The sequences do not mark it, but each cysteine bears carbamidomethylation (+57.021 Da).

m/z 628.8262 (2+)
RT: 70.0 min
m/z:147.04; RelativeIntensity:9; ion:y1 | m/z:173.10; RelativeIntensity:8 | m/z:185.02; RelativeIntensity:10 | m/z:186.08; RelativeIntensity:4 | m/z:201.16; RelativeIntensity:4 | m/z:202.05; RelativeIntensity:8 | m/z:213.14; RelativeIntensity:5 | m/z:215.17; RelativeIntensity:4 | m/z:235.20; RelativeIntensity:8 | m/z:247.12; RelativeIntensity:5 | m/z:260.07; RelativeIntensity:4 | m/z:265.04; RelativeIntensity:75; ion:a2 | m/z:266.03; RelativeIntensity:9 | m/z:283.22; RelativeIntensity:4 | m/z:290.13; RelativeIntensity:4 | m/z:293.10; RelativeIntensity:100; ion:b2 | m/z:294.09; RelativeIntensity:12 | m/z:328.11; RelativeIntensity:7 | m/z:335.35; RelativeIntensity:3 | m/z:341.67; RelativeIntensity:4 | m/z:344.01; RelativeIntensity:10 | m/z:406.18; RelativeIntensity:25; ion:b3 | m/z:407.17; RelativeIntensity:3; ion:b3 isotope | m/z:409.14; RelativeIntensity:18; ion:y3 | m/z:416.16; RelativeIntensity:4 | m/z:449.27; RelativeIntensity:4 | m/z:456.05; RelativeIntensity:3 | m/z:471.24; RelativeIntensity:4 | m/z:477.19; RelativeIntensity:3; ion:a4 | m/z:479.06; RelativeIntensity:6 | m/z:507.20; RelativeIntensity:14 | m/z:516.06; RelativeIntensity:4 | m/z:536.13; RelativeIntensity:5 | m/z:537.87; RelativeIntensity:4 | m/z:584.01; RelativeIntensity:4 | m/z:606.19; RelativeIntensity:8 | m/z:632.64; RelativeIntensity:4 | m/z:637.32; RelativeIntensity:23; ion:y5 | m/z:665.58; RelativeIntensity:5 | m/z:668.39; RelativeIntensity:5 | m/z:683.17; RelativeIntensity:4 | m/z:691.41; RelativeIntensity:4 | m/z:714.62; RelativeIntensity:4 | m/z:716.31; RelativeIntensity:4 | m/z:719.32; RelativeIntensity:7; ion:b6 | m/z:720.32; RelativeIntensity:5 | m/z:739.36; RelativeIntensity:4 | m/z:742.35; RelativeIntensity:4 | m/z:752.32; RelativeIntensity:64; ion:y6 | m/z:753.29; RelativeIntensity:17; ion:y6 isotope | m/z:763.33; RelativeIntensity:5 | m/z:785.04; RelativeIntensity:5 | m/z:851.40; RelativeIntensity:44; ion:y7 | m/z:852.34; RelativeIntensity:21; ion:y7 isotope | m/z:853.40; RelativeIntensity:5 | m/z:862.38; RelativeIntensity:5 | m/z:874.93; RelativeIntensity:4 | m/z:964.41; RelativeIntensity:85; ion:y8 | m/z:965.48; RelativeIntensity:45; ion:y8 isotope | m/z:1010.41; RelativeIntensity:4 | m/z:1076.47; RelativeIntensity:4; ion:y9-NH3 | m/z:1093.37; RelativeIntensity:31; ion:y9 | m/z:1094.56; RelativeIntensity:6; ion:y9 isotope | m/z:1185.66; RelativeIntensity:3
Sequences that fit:
- YELVDVEYVK (prob. 99%)
PTMs: none | Elemental formula: C59H89N11O19 | Calculated monoisotopic mass: 1255.6336 Da | Precursor error: +3.4 ppm | Matched intensity: 70% | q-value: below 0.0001 | Protein match: Ribosome maturation factor RimP (rimP, D6GRW8) | Residues the ladder does not order: Y8-V9

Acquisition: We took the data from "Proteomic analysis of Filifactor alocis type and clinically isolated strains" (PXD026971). The biological material was derived from Filifactor alocis. Digestion protease: trypsin. Acquired on Orbitrap Fusion with HCD. Fragment tolerance: 0.5 m/z.